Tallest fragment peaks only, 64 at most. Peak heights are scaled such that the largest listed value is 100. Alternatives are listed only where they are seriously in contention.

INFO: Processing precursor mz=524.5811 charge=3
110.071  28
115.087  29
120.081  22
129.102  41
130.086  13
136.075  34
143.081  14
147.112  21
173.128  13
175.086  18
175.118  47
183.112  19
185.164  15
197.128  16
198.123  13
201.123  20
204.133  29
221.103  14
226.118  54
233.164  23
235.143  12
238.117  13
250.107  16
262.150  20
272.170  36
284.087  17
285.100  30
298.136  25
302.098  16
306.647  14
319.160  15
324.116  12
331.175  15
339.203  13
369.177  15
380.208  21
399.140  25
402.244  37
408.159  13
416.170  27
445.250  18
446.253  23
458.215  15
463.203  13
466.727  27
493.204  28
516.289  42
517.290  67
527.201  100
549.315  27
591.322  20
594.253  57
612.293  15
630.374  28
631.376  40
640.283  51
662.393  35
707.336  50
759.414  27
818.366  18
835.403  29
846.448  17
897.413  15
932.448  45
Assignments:
mz,ion
110.071,immonium H
129.102,y1-H2O
130.086,y1-NH3
147.112,y1
204.133,y2
221.103,b2-CH4SO
285.100,b2
319.160,y3
339.203,internal QIP
399.140,b3
458.215,y8-NH3++
463.203,b4-CH4SO
466.727,y8++
493.204,y4
527.201,b4
594.253,y5
612.293,a5
640.283,b5
707.336,y6
818.366,y7-NH3
932.448,y8
Peptide call: M[+15.9949]HNQIPQITC[+71.0371]DGK (highly likely)
Formula: C64H106N20O22S2; Explained intensity: 38%; Bond coverage: 10 of 12; Measured neutral mass: 1570.721 Da; Order not fixed by the main ion series: M1-H2, P6-Q7

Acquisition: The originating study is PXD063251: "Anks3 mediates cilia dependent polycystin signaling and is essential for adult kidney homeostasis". Sample: Mus musculus. Sample conditions: strain: Pkd1 flox/flox; Pax8rtTA; TetOCre; material: primary kidney cell culture; extract: anti-Anks3 immunoprecipitate, 75 kDa gel band. Digested with trypsin. The mass spectrometer was Q Exactive Plus.